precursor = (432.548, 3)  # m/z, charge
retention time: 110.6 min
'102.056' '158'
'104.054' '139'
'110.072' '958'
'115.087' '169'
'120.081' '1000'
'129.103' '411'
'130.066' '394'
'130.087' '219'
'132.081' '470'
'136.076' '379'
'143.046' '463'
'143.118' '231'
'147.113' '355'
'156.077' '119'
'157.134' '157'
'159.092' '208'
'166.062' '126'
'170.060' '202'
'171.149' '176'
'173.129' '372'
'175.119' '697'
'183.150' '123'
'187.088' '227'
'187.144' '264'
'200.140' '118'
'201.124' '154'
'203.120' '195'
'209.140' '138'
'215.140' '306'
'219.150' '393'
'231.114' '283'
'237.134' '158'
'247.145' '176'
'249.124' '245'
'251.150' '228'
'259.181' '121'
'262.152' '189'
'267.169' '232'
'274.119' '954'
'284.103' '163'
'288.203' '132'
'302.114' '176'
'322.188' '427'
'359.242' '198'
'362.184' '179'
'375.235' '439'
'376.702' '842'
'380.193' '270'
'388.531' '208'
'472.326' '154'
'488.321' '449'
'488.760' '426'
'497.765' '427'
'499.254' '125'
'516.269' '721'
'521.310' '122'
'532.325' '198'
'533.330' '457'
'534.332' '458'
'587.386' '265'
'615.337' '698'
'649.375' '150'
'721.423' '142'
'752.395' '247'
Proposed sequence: DWELHVH[+57.0215]FR
Confidence: 90%
PTMs: carbamidomethylation on H7
Formula: C60H82N18O15
Bonds covered: 6 of 8
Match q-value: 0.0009
From protein: Lectin, mannose binding 2 (LMAN2, A0A8V0YDP4)
Location: 92-100
Protein's organism: Gallus gallus
Measured neutral mass: 1294.622 Da
Order not fixed by the main ion series: D1-W2, E3-L4
Fragment matches: 102.056 (E immonium); 110.072 (H immonium); 120.081 (F immonium); 159.092 (W immonium); 175.119 (y1); 274.119 (a2); 284.103 (b2-18); 302.114 (b2); 322.188 (y2); 362.184 (internal-ELH-18); 376.702 (y5^2); 380.193 (internal-ELH); 488.760 (y7-18^2); 497.765 (y7^2); 516.269 (y3); 615.337 (y4); 752.395 (y5)

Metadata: Sample details: organism: Gallus gallus; fraction: high-pH fraction 7. For digestion, trypsin was used. For these measurements the instrument was Q Exactive and fragmentation was done by HCD.